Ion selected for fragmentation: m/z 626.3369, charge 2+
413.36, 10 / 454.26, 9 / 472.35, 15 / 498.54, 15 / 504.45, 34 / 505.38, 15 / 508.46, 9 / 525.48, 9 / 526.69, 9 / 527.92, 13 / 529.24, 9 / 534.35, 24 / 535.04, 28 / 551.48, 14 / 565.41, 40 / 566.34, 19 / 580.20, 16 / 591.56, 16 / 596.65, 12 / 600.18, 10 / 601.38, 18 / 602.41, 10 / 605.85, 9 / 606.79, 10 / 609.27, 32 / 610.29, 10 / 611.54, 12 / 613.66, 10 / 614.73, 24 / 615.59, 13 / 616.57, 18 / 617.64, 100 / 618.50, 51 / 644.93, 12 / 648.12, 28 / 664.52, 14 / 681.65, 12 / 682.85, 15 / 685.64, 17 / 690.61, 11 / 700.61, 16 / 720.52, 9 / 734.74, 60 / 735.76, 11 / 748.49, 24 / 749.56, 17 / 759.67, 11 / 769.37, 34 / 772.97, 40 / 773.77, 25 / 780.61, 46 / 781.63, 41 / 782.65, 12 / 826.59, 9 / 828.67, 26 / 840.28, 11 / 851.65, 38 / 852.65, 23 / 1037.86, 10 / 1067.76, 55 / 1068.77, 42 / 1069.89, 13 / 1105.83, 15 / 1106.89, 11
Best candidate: AISEAFEPLFK [98%]
Error: +3.6 ppm; Backbone bonds with an ion: 4 of 10; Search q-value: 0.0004
Ions assigned: 472.35 (b5), 504.45 (y4), 505.38 (y4 isotope), 617.64 (parent-H2O++), 748.49 (b7), 780.61 (y6), 851.65 (y7), 852.65 (y7 isotope), 1067.76 (y9), 1068.77 (y9 isotope)

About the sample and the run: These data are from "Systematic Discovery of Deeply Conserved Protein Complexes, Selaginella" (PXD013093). This sample is of Selaginella moellendorffii origin. Sample conditions: run type: fraction series; material: green tissue; extract: native protein extract, size exclusion chromatography; fraction: SEC fraction 05. Peptides were generated by digestion with trypsin. Note that the instrument was Orbitrap Fusion Lumos. Fragment m/z values are accurate only to about 0.5.